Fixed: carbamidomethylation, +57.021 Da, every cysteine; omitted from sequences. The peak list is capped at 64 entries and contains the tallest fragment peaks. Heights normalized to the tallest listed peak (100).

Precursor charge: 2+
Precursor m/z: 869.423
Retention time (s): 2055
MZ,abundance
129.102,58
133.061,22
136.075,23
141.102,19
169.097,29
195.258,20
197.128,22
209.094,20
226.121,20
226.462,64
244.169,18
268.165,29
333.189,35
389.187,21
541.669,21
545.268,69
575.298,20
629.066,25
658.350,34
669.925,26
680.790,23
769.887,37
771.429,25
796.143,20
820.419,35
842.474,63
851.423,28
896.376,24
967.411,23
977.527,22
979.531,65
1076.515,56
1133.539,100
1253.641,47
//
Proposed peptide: AEAGDSDLHALLPDSAR 0.90
Intensity explained: 29%
Ions assigned: 333.189 -> y(3) | 545.268 -> y(5) | 658.350 -> y(6) | 771.429 -> y(7) | 842.474 -> y(8) | 896.376 -> b(9) | 967.411 -> b(10) | 979.531 -> y(9)

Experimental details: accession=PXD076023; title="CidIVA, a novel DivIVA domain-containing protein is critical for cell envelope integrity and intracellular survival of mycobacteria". Sample details: organism: Mycobacterium smegmatis; material: cell lysate immunoprecipitate; treatment: anti-FLAG pull-down; time: 12 h growth. The sample was digested using trypsin. Fragment spectra were generated by HCD and measured on orbitrap.